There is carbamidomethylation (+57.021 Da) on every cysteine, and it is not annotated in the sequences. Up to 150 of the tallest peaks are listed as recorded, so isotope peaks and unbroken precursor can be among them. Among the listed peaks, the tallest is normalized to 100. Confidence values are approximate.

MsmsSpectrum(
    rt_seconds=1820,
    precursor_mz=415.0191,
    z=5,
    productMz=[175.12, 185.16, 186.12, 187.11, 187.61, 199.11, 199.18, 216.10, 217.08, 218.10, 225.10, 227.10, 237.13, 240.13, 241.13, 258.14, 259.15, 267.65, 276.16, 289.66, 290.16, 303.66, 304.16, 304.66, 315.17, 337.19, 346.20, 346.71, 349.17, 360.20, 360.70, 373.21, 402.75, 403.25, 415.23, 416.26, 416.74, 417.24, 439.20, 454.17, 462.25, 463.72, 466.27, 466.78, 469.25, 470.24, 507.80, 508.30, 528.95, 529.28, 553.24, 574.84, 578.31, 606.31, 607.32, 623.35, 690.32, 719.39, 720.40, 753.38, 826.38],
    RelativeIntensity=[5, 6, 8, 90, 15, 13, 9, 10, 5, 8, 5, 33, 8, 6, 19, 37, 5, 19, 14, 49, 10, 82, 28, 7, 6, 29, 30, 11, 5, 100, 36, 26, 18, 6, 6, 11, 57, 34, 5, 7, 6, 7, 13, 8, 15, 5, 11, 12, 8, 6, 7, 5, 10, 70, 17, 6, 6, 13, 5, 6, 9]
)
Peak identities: 276.16 y2 | 373.21 y3 | 187.11 y3++ | 826.38 y7 | 469.25 b5 | 606.31 b6 | 303.66 b6++ | 719.39 b7 | 360.20 b7++ | 416.74 b8++ | 466.27 b9++ | 623.35 b12++ | 528.95 b15+++ | 258.14 y2-H2O | 241.13 b2-NH3 | 507.80 b10-H2O++ | 578.31 a6 | 199.11 int(PE-CO) | 216.10 int(TN) | 225.10 int(HS) | 227.10 int(PE) | 237.13 int(VH) | 315.17 int(VTN) | 454.17 int(HSDN) | 462.25 int(PGGHL) | 187.61 y3++ M+1 | 259.15 y2-H2O M+1 | 304.16 b6++ M+1 | 304.66 b6++ M+2 | 360.70 b7++ M+1 | 417.24 b8++ M+1 | 466.78 b9++ M+1 | 508.30 b10-H2O++ M+1 | 529.28 b15+++ M+1 | 607.32 b6 M+1 | 720.40 b7 M+1
Top hit: TRPGGHLLVTNVHSDNPEK
Confidence: 0.99
Mods: none | Formula: C88H143N29O29 | Mass error: -0.7 ppm | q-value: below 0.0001 | From protein: Enzyme required for production of the extracellular factor (EF) 3-hydroxypalmitic acid methyl ester (3-OH PAME) (phcB, Q1LJ51) | Residues: 423-441 | Protein's organism: Cupriavidus metallidurans | Observed mass: 2070.059 Da | Stretches of unproven order: T1-G5, T10-V12, H13-D15, E18-K19

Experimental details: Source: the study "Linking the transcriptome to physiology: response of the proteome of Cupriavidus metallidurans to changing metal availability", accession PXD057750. The sample was sourced from Cupriavidus metallidurans CH34. Recorded for this sample: medium: Tris-buffered mineral salt medium with sodium gluconate. Protease for the digest: trypsin. Spectra were recorded on Orbitrap Exploris 480 using HCD fragmentation.